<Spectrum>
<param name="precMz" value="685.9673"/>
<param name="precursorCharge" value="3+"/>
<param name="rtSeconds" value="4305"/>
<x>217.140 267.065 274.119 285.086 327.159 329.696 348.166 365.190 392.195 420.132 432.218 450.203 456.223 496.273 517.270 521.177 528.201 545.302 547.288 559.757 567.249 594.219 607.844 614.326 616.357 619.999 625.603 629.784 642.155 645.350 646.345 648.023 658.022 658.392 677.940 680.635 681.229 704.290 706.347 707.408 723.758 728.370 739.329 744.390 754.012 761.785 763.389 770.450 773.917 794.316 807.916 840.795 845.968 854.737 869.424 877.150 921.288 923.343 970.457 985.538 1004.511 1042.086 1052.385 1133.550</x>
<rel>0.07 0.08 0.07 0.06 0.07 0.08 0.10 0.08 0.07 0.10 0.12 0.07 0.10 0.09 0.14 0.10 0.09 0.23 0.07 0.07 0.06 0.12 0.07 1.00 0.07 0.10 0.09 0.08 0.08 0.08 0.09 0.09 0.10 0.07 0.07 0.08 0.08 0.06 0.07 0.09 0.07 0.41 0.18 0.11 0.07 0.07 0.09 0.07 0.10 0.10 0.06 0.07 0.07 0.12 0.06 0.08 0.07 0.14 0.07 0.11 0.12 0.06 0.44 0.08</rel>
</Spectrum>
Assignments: y4 (517.270); y5 +P (614.326); y6 +N (728.370); y8 +YL (1004.511); y9 +E (1133.550); b3 +MC[Carbamidomethyl]Q (420.132); b4 +T (521.177); b7 +C[Carbamidomethyl]LE (923.343); b8 +E (1052.385)
Leading candidate: MC[Carbamidomethyl]QTC[Carbamidomethyl]LEEYLNPNDIR
How sure: high
PTMs: carbamidomethylation on C2 and carbamidomethylation on C5 | Calculated monoisotopic mass: 2054.8860 Da | Bond coverage: 7 of 15 | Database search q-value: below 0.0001 | Neutral mass: 2054.880 Da | Order not shown by the fragments: M1-Q3, C5-E7, Y9-L10, N13-R16

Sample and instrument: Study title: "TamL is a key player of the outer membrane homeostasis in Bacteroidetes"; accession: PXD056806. The sample is from Flavobacterium johnsoniae. The sample: medium: CYE medium. The peptides come from proteins digested with trypsin. Acquired on timsTOF Pro.